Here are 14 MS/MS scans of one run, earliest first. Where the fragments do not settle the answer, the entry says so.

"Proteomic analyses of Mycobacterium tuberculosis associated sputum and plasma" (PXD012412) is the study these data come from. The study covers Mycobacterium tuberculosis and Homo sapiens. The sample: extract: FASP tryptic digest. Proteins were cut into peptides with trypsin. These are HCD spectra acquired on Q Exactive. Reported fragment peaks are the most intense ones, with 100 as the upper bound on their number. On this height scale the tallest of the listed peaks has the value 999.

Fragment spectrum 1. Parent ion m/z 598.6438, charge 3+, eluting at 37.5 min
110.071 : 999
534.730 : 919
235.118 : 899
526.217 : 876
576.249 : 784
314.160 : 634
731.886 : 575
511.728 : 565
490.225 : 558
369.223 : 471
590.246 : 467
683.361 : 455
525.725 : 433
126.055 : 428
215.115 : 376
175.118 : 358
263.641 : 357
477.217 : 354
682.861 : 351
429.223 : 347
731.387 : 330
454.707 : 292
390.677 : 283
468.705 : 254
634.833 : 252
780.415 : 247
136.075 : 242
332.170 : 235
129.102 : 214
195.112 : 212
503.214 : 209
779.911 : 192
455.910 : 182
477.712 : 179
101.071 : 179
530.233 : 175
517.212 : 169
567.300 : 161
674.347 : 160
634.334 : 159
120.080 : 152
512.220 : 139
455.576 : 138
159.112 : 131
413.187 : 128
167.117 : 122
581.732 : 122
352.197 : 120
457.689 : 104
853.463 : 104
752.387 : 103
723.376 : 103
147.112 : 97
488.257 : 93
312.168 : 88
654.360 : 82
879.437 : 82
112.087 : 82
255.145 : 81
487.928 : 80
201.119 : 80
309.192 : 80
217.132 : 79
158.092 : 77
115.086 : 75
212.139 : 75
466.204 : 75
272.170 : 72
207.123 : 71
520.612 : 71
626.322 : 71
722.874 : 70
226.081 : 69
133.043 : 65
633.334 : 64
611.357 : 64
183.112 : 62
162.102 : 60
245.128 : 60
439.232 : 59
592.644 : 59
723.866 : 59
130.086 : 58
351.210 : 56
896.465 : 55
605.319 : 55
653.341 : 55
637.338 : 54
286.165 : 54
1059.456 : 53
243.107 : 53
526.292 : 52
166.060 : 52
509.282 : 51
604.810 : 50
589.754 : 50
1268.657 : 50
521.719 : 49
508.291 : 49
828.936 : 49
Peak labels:
ion	m/z
Imm-Q	101.071
Imm-H	110.071
Imm-R-NH3	112.087
Imm-F	120.080
y1-NH3+	158.092
y1+	175.118
a2+	207.123
b4++	215.115
b2+	235.118
y2-NH3+	255.145
b5++	263.641
y2+	272.170
b6++	312.168
b3-H2O+	314.160
b3+	332.170
y3-H2O+	351.210
y3-NH3+	352.197
y3+	369.223
b4+	429.223
PPPF internal	439.232
y12+++	488.257
prec-H2O+++	592.644
b6-H2O+	605.319
PPPPPF internal	633.334
y10++	634.833
y5-NH3+	637.338
y5+	654.360
y12++	731.886
b7-H2O+	752.387
y14++	828.936
y7-NH3+	879.437
y7+	896.465
y10+	1268.657
ID: HPPPPPFQNQQ[Deamidated]RPPR
Certainty: likely
Runners-up: HPPPPPFQN[Deamidated]QQRPPR (unlikely); HPPPPPFQNQ[Deamidated]QRPPR (unlikely)
The site of the modification is ambiguous.

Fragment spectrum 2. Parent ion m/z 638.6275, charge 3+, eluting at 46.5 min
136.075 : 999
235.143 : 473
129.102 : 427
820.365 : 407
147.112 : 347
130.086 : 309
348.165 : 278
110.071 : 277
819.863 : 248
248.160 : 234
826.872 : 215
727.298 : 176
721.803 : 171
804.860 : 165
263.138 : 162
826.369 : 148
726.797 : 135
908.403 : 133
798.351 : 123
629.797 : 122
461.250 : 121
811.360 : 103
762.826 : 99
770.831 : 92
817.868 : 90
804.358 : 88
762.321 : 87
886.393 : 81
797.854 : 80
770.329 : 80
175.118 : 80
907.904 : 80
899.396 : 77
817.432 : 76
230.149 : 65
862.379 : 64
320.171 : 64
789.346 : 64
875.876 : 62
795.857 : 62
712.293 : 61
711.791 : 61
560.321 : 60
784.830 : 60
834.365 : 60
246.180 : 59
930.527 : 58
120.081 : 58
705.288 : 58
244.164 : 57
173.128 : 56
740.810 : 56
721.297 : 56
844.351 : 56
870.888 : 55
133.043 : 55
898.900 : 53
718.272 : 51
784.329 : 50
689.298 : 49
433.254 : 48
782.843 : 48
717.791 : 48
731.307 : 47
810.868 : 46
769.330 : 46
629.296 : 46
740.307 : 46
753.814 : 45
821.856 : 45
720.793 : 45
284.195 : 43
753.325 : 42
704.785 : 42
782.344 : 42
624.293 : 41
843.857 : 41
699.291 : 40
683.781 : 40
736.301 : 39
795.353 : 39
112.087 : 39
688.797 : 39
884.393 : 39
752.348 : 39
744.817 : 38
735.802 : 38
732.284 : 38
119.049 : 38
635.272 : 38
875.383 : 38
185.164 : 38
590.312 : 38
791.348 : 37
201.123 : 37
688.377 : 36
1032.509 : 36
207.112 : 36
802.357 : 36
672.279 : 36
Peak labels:
ion	m/z
Imm-H	110.071
y1-H2O+	129.102
y1-NH3+	130.086
Imm-C(cam)	133.043
Imm-Y	136.075
y1+	147.112
y2-H2O+	230.149
a2+	235.143
y2+	248.160
b2+	263.138
b13-H2O++	726.797
b13-H2O++ isotope	727.298
b13++	735.802
b13++ isotope	736.301
y14-NH3++	782.344
y14-NH3++ isotope	782.843
b14++	784.329
b14++ isotope	784.830
y15++	826.369
y15++ isotope	826.872
b16-H2O++	875.383
b16-NH3++	875.876
b16++	884.393
y16-H2O++	898.900
y16-NH3++	899.396
y16++	907.904
y16++ isotope	908.403
ID: VYAC[Carbamidomethyl]EVTHQGLSSPVTK with a calcium ion in place of two protons (+37.947 Da) (unlocalised)
Certainty: unlikely

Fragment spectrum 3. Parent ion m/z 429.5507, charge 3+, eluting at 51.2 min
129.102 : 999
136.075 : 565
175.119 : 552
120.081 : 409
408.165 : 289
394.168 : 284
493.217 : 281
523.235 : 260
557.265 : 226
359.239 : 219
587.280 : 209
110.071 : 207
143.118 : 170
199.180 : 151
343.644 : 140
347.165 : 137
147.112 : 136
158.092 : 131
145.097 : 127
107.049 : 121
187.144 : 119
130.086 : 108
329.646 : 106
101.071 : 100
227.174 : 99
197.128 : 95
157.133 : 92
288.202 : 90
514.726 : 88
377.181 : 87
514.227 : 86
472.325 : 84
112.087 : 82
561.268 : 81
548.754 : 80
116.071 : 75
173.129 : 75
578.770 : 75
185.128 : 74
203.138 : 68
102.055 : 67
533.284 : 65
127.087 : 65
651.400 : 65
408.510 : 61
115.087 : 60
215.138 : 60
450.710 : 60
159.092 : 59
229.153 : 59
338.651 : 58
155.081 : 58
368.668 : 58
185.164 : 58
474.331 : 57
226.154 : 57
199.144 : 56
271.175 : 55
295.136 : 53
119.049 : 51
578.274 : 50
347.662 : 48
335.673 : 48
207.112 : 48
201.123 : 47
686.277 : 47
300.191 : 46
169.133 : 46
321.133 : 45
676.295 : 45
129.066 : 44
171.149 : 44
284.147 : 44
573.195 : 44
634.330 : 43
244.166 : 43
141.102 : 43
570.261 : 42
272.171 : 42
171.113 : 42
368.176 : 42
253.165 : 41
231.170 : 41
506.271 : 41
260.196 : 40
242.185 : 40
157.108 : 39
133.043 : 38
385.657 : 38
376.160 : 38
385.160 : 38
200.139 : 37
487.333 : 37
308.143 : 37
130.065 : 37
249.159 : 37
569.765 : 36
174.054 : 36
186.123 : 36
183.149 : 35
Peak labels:
ion	m/z
Imm-E	102.055
Imm-R-NH3	112.087
Imm-Y	136.075
y1-H2O+	157.108
y1-NH3+	158.092
y1+	175.119
b2+	242.185
y2-NH3+	271.175
y2+	288.202
b5++	343.644
y3+	359.239
b6++	408.165
y4+	472.325
y8-H2O++	514.227
y8-H2O++ isotope	514.726
y8++	523.235
KYE[Cation:Ca]N internal	573.195
y9-H2O++	578.274
y9-NH3++	578.770
y9++	587.280
b5+	686.277
ID: LKYENELALR with a calcium ion in place of two protons (+37.947 Da) (unlocalised)
Certainty: probable

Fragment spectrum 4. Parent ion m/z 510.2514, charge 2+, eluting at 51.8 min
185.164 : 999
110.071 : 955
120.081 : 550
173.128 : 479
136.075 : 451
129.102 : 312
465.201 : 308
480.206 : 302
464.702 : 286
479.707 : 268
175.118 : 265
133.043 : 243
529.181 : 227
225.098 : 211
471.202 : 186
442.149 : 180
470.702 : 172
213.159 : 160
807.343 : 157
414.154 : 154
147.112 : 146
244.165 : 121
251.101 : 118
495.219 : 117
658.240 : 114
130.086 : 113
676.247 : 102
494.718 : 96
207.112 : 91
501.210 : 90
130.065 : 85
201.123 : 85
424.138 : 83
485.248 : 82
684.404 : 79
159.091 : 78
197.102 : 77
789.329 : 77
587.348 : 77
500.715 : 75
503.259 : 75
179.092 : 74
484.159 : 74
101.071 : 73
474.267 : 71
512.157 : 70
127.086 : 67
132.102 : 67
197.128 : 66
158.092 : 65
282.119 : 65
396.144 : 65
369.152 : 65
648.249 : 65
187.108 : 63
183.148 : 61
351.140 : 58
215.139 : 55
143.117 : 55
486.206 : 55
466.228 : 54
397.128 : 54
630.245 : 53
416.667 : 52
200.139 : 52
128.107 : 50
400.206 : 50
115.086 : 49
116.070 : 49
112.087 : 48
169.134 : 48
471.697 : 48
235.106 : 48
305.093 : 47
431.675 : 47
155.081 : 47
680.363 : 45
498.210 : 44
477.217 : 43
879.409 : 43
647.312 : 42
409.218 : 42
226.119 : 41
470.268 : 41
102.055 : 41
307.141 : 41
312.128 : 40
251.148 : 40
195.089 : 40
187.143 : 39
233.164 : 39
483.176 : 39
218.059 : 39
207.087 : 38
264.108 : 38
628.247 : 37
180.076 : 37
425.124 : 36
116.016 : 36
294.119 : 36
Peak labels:
ion	m/z
Imm-H	110.071
Imm-F	120.081
y1+	132.102
Imm-C(cam)	133.043
a2+	185.164
b2+	213.159
GSH-H2O internal	264.108
GSH internal	282.119
SHS-H2O internal	294.119
C[Carbamidomethyl]GS internal	305.093
SHS internal	312.128
GSHS internal	369.152
C[Carbamidomethyl]GSH internal	442.149
y4-H2O+	485.248
y4+	503.259
y6+	647.312
y7-H2O+	789.329
y7+	807.343
ID: LVC[Carbamidomethyl]GSHSFI
Certainty: possible

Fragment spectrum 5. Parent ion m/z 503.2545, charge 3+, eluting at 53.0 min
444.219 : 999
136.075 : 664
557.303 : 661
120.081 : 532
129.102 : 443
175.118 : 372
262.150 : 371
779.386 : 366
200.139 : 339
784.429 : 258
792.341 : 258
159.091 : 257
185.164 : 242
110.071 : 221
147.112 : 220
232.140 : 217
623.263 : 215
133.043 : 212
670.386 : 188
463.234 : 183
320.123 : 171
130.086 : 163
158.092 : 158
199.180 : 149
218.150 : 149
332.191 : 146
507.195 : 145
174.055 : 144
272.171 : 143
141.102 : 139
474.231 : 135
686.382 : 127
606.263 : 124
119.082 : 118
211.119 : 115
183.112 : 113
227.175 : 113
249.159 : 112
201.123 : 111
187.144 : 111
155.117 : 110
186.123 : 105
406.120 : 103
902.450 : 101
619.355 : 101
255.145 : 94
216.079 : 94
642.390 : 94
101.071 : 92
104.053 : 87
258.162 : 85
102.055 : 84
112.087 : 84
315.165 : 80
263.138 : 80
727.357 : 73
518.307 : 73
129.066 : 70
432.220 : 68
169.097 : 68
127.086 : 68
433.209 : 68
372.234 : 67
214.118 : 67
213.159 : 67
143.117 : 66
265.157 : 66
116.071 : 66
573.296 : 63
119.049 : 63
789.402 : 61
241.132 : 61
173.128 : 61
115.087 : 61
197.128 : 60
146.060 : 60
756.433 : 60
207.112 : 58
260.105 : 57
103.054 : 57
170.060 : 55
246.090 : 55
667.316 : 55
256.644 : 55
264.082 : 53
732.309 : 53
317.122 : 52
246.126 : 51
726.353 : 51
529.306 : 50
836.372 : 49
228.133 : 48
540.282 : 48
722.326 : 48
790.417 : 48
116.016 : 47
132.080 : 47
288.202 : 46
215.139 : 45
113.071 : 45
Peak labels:
ion	m/z
Imm-M	104.053
Imm-R-NH3	112.087
y1-H2O+	129.102
y1-NH3+	130.086
Imm-C(cam)	133.043
y1+	147.112
y2-H2O+	200.139
y2-NH3+	201.123
b2-NH3+	211.119
y2+	218.150
y3-NH3+	315.165
y3+	332.191
C[Carbamidomethyl]MN internal	406.120
b4+	444.219
y4+	463.234
a5+	529.306
b5+	557.303
y5+	623.263
a6+	642.390
b6+	670.386
y6+	722.326
a7+	756.433
b7+	784.429
y7+	836.372
ID: ARTDLLNVC[Carbamidomethyl]MNAK via the M+2 peak
Certainty: probable

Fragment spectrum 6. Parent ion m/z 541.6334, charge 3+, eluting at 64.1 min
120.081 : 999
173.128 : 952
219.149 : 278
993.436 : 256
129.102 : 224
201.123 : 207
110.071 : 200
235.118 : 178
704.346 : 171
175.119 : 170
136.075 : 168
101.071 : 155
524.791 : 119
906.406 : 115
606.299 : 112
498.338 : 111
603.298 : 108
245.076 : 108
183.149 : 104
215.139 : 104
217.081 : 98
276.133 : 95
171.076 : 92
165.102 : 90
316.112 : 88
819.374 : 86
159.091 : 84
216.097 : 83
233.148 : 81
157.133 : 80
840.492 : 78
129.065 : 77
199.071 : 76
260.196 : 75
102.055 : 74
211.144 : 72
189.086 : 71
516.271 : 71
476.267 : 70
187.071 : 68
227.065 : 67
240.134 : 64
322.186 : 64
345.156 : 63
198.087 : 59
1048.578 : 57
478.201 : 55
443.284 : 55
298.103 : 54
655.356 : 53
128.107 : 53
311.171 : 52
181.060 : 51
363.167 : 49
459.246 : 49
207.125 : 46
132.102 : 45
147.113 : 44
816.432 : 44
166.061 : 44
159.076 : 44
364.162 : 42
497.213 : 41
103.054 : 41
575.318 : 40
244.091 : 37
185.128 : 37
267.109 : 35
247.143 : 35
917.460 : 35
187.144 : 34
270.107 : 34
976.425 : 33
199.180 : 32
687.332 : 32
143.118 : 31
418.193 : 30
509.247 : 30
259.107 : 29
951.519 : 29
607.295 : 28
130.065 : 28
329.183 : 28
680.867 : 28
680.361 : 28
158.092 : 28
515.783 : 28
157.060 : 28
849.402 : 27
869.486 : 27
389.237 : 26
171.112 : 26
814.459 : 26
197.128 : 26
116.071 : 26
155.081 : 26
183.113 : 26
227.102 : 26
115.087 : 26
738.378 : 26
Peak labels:
ion	m/z
Imm-Q	101.071
Imm-E	102.055
Imm-H	110.071
Imm-F	120.081
y1+	132.102
y2-H2O+	215.139
a2+	219.149
y2+	233.148
b2+	247.143
QSL-H2O internal	311.171
QSL internal	329.183
FQS-H2O internal	345.156
FQS internal	363.167
PHE internal	364.162
y4+	443.284
y8++	476.267
PHEN internal	478.201
HENK internal	509.247
y9-H2O++	515.783
y9-NH3++	516.271
y9++	524.791
b5+	575.318
PHENK internal	606.299
y12-NH3++	680.361
y12-NH3++ isotope	680.867
y7+	814.459
y8+	951.519
y9+	1048.578
ID: VFQSLPHENKPLTL
Certainty: likely

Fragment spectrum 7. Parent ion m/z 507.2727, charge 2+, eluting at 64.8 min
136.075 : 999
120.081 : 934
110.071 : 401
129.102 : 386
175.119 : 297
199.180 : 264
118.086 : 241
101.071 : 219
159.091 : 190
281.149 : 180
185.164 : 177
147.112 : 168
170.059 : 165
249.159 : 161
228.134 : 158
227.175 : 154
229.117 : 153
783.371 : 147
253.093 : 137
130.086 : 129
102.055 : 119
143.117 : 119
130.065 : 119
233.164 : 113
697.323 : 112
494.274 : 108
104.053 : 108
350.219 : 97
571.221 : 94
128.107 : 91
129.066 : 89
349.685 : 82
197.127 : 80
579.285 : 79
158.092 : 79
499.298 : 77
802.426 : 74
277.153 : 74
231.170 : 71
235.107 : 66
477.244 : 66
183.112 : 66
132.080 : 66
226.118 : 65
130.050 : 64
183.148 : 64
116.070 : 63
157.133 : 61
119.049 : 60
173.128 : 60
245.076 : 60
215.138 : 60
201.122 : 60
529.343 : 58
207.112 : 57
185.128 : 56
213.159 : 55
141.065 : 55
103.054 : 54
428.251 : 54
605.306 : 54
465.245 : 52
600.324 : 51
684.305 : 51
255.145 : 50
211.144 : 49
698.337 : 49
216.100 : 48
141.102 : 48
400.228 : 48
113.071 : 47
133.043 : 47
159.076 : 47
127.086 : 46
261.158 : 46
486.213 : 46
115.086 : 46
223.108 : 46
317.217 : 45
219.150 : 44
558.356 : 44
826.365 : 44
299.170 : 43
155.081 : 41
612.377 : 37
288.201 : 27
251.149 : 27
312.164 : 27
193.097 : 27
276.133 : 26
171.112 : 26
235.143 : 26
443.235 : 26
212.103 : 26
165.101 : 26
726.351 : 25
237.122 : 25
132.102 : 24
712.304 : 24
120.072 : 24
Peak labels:
ion	m/z
Imm-H	110.071
y1+	118.086
Imm-F	120.081
a2+	185.164
b2+	213.159
y2+	231.170
b3+	350.219
b4+	465.245
b5+	579.285
b6+	726.351
b7+	783.371
ID: VIHDNFGIV
Certainty: likely

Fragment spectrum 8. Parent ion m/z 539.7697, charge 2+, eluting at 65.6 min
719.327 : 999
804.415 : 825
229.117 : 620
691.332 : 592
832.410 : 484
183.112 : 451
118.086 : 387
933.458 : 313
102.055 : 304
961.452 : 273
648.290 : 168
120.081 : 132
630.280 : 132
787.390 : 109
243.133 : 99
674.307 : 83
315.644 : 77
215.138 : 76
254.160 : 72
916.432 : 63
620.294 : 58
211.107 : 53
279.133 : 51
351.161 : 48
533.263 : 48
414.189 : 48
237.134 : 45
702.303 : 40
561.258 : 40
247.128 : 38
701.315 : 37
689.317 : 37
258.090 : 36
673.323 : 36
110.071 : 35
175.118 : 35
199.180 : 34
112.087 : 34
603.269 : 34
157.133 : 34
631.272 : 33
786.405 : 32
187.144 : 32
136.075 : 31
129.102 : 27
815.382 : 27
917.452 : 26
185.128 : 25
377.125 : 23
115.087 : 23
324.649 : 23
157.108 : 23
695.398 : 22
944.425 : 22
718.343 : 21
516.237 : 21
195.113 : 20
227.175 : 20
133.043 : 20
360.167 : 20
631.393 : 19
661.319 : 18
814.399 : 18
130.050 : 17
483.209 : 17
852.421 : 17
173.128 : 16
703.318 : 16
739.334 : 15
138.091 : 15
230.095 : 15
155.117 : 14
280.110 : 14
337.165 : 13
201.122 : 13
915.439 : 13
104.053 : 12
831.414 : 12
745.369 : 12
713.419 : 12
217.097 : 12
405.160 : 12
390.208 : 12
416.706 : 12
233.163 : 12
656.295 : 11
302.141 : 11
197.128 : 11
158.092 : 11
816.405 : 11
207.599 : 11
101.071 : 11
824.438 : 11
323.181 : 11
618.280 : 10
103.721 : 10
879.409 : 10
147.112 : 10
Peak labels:
ion	m/z
Imm-E	102.055
Imm-R-NH3	112.087
y1+	118.086
Imm-F	120.081
Imm-C(cam)	133.043
AL-CO internal	157.133
AL internal	185.128
LE-CO internal	215.138
y2-H2O+	229.117
PC[Carbamidomethyl]-CO internal	230.095
b2-NH3+	237.134
LE internal	243.133
y2+	247.128
b2+	254.160
PC[Carbamidomethyl] internal	258.090
b5-H2O++	315.644
b5++	324.649
b6-H2O++	351.161
b6++	360.167
PC[Carbamidomethyl]F internal	405.160
b3+	414.189
b7++	416.706
a4+	533.263
b4+	561.258
a5+	620.294
b5-H2O+	630.280
b5+	648.290
a6+	691.332
b6-H2O+	701.315
b6-NH3+	702.303
b6+	719.327
a7+	804.415
b7-H2O+	814.399
b7-NH3+	815.382
b7+	832.410
a8+	933.458
b8-NH3+	944.425
b8+	961.452
ID: RPC[Carbamidomethyl]FSALEV
Certainty: confident

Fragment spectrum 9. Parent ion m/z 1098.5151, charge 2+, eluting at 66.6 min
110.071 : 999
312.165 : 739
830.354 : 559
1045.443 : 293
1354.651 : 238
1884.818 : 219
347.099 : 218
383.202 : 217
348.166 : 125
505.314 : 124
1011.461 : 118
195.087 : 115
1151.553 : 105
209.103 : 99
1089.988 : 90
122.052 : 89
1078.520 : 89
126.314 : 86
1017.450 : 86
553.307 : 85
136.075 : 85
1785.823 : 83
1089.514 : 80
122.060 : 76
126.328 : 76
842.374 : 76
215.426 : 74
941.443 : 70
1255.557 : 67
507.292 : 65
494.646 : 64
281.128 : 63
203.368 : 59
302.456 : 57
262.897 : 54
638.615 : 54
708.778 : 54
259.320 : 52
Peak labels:
ion	m/z
Imm-H	110.071
HG internal	195.087
AH internal	209.103
y3+	312.165
C[Carbamidomethyl]EG internal	347.099
y4+	383.202
y6+	553.307
b8+	830.354
y8+	842.374
y9+	941.443
b20++	1011.461
a11+	1017.450
b11+	1045.443
prec-H2O++	1089.514
b14+	1354.651
ID: RGGIC[Carbamidomethyl]NGDGGTPLVC[Carbamidomethyl]EGLAHGV
Certainty: probable

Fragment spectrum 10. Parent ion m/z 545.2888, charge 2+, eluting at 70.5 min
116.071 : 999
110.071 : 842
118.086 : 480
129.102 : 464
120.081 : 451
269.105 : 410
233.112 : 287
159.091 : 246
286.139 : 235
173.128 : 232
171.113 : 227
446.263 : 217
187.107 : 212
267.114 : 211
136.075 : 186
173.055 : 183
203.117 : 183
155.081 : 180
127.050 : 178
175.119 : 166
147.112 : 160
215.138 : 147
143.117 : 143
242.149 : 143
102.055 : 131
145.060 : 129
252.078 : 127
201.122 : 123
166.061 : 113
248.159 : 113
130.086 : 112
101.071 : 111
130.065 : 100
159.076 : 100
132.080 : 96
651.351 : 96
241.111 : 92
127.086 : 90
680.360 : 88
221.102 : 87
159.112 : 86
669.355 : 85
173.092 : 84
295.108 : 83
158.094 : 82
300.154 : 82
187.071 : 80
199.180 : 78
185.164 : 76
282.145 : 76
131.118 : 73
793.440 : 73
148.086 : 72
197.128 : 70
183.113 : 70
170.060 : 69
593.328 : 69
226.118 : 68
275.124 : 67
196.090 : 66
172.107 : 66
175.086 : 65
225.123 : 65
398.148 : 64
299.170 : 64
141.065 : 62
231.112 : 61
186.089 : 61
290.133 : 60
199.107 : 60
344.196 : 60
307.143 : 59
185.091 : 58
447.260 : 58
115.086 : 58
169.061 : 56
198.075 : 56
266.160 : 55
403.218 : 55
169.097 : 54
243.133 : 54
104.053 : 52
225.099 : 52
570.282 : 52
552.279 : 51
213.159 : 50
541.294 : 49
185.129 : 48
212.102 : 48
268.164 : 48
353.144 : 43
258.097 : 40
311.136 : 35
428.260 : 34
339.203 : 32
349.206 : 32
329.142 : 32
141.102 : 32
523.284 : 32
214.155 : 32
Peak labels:
ion	m/z
Imm-Q	101.071
y1+	118.086
a2+	214.155
b2-NH3+	225.123
y2+	233.112
b2+	242.149
b3-NH3+	282.145
y3+	290.133
b3+	299.170
y4+	403.218
b6-H2O+	570.282
b7-H2O+	669.355
ID: LQGTTSVLGDV
Certainty: likely

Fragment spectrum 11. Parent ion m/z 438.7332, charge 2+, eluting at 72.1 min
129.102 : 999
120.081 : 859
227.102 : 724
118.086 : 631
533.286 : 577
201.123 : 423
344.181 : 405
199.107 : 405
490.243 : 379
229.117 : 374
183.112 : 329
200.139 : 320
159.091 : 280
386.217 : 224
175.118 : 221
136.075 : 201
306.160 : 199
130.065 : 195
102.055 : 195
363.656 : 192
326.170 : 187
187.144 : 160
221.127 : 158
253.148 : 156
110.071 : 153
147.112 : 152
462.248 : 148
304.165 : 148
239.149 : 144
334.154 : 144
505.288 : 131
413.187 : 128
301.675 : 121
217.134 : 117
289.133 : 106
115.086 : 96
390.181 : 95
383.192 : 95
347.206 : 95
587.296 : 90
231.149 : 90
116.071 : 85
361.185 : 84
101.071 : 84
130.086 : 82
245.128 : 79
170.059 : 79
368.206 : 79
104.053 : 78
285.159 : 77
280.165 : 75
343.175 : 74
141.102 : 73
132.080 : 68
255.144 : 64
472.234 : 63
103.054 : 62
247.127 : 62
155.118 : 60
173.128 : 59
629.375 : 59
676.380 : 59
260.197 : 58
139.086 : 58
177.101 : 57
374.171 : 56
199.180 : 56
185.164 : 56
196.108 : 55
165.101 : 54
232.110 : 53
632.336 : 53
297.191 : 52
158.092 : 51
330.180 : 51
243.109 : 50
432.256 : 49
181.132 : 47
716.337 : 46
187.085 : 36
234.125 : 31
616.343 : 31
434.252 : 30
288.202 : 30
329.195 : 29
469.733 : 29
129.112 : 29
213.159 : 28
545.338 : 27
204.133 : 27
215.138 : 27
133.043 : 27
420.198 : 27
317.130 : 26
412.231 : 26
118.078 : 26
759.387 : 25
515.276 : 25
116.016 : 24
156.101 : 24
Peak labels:
ion	m/z
Imm-E	102.055
y1+	118.086
Imm-F	120.081
Imm-W	159.091
b2-NH3+	183.112
b2+	200.139
y2-H2O+	229.117
y2+	247.127
y3-H2O+	326.170
y3+	344.181
b3-H2O+	368.206
FPE internal	374.171
b3+	386.217
KWF internal	462.248
a4+	505.288
b4-H2O+	515.276
b4+	533.286
b6+	759.387
ID: AKWFPEV
Certainty: probable

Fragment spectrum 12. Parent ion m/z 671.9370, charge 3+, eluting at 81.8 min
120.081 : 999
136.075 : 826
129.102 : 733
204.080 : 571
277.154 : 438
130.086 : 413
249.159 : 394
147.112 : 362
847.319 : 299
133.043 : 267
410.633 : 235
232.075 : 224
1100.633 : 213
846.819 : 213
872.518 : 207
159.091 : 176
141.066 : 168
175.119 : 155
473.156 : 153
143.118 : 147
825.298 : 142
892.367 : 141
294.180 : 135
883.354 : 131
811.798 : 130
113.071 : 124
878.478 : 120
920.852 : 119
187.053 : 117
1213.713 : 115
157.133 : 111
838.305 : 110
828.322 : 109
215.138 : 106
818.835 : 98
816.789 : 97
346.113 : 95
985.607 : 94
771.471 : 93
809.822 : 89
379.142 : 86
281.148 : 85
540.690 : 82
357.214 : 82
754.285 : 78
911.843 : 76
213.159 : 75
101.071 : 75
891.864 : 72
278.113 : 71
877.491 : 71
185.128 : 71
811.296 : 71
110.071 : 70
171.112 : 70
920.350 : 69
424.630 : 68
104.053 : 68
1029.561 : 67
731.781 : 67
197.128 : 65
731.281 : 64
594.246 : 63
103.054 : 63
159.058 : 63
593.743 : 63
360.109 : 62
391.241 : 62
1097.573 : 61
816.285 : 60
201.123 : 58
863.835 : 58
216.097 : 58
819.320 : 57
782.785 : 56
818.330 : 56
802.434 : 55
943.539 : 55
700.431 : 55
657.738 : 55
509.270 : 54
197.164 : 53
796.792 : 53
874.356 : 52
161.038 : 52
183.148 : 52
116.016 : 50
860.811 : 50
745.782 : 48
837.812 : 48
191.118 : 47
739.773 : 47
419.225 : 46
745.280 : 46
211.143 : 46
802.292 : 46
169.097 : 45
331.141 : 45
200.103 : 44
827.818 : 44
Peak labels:
ion	m/z
Imm-Q	101.071
Imm-F	120.081
y1-H2O+	129.102
y1-NH3+	130.086
a1+	133.043
Imm-Y	136.075
y1+	147.112
a2+	204.080
SGA internal	216.097
b2+	232.075
y2-NH3+	277.154
y2+	294.180
b3+	379.142
y5+	509.270
y14-NH3++	809.822
y14++	818.330
y14++ isotope	818.835
y15-NH3++	883.354
y15++	891.864
y15++ isotope	892.367
ID: C[Carbamidomethyl]AFSSQEPYFSYSGAFK and a calcium ion in place of two protons (+37.947 Da), position not fixed by the fragments
Certainty: possible

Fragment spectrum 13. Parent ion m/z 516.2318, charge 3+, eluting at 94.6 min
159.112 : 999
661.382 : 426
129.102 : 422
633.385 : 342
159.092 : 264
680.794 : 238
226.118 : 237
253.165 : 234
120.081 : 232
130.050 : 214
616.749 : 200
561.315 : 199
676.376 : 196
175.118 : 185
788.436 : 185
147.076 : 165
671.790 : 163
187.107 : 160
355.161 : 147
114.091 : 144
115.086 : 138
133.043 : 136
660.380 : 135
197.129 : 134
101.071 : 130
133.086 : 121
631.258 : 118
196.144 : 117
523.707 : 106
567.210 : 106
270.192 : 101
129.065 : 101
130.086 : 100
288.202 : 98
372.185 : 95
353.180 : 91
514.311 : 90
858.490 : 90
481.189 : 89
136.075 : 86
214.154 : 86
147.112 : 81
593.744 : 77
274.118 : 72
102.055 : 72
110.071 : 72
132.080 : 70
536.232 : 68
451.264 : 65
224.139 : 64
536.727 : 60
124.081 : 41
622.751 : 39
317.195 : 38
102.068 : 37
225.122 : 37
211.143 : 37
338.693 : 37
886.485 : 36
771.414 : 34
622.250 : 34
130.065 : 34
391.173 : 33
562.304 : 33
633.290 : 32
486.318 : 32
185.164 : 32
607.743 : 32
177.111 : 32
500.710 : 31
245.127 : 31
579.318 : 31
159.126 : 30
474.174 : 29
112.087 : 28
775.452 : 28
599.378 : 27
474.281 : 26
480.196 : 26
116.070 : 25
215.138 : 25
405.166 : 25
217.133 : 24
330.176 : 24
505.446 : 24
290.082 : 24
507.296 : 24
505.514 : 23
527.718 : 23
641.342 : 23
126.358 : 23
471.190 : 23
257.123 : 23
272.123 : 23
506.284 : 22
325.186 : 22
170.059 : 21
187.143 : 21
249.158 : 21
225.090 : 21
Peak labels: nothing assigned
ID: unidentified

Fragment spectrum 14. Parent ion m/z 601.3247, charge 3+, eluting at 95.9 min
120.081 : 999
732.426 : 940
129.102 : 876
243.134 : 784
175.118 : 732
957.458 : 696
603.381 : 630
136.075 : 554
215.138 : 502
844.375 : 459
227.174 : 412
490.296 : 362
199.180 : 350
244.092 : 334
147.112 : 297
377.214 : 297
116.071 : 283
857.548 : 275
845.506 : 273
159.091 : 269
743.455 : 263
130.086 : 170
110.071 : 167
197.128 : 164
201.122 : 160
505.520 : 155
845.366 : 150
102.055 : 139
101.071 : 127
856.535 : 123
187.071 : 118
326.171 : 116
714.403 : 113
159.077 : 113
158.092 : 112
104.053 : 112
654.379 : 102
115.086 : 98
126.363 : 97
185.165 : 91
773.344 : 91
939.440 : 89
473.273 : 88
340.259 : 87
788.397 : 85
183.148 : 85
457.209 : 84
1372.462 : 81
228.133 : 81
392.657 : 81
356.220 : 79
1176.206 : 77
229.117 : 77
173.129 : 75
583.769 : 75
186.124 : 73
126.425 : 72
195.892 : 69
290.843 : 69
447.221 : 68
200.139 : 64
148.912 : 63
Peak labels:
ion	m/z
Imm-E	102.055
b3-H2O++	120.081
y1-NH3+	158.092
GT internal	159.077
y1+	175.118
b2+	186.124
DA internal	187.071
LT-H2O internal	197.128
LI-CO internal	199.180
LT internal	215.138
LI internal	227.174
IE internal	243.134
NE internal	244.092
y3+	377.214
y4-NH3+	473.273
y4+	490.296
y5+	603.381
y6-H2O+	714.403
y6+	732.426
b8+	773.344
b9+	844.375
y7+	845.506
b10-H2O+	939.440
b10+	957.458
ID: KGAGTNEDALIEILTTR
Certainty: confident